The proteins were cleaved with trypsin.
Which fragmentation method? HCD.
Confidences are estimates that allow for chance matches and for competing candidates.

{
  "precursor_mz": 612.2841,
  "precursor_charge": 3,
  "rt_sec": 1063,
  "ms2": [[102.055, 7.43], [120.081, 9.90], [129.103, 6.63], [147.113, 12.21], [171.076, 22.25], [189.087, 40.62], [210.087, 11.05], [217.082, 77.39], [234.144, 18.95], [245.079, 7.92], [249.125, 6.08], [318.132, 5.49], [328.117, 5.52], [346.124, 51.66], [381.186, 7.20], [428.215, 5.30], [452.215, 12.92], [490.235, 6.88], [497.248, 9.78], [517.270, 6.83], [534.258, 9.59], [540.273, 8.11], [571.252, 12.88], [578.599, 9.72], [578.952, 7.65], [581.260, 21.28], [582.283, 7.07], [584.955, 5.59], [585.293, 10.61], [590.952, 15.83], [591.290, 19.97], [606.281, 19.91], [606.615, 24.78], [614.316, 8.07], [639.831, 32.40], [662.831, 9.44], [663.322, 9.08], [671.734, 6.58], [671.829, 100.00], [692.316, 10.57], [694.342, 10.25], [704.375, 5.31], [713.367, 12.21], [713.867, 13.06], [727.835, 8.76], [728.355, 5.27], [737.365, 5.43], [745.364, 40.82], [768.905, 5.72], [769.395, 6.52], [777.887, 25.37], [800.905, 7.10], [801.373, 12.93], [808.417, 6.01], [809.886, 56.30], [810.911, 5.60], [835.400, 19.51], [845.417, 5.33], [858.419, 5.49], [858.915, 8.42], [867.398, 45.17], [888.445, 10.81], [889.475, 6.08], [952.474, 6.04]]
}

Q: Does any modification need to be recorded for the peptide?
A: Yes, specifically oxidation on M14.

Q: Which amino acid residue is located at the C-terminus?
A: Lysine (K).

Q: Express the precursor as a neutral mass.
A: M = (m/z − 1.00728) × 3 = 1833.830 Da.

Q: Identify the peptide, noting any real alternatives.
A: TDEFPRHGSNIEAM(ox)SK [0.99]

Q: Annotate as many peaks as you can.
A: 147.113 [y1]; 234.144 [y2]; 452.215 [y4]; 581.260 [y5]; 694.342 [y6]; 671.829 [y12^2+]; 745.364 [y13^2+]; 497.248 [y13^3+]; 809.886 [y14^2+]; 867.398 [y15^2+]; 578.599 [y15^3+]; 217.082 [b2]; 346.124 [b3]; 571.252 [b10^2+]; 692.316 [b12^2+]; 727.835 [b13^2+]; 129.103 [y1-18]; 888.445 [y9-64]; 639.831 [y12-64^2+]; 663.322 [y12-17^2+]; 713.367 [y13-64^2+]; 777.887 [y14-64^2+]; 801.373 [y14-17^2+]; 835.400 [y15-64^2+]; 328.117 [b3-18]; 189.087 [a2]; 318.132 [a3]; 590.952 [p-64^3+]; 606.281 [p-18^3+]; 428.215 [internal-NIEA]; 102.055 [Imm-E]; 120.081 [Imm-F]; 591.290 [p-64^3+ isotope]; 606.615 [p-18^3+ isotope]; 713.867 [y13-64^2+ isotope]